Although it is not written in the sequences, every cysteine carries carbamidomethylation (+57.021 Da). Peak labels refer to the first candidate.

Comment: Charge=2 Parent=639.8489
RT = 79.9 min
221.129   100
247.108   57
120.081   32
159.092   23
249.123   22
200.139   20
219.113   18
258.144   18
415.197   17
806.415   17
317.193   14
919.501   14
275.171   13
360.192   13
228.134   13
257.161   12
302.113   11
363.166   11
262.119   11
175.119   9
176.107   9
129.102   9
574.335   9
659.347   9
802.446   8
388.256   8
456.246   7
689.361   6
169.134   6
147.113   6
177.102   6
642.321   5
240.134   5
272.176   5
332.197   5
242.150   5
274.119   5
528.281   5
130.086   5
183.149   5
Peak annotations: 120.081 imm F, 175.119 y1, 219.113 a2, 247.108 b2, 317.193 y3, 332.197 a3, 360.192 b3, 415.197 y4-NH3, 528.281 y5-NH3, 642.321 y6-NH3, 659.347 y6, 806.415 y7, 919.501 y8
What it could be:
- (+26)-YGILFNIDAAR (confidence 85%)
Mods: an acetaldehyde adduct on the N-terminus
Error: +5.0 ppm
Matched intensity: 38%
From protein: Tryptophanase (tnaA, Q73R41)
Organism: Treponema denticola
Neutral mass: 1277.683 Da
Likely interfering peptide: TFNILDWIQK [z=2] - 147.113 y1, 249.123 b2, 275.171 y2, 363.166 b3, 388.256 y3, 574.335 y4, 689.361 y5, 802.446 y6

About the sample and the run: The sample comes from Treponema denticola ATCC 35405. Sample details: strain: ATCC 35405. Protease for the digest: trypsin. Acquired on Q Exactive with HCD.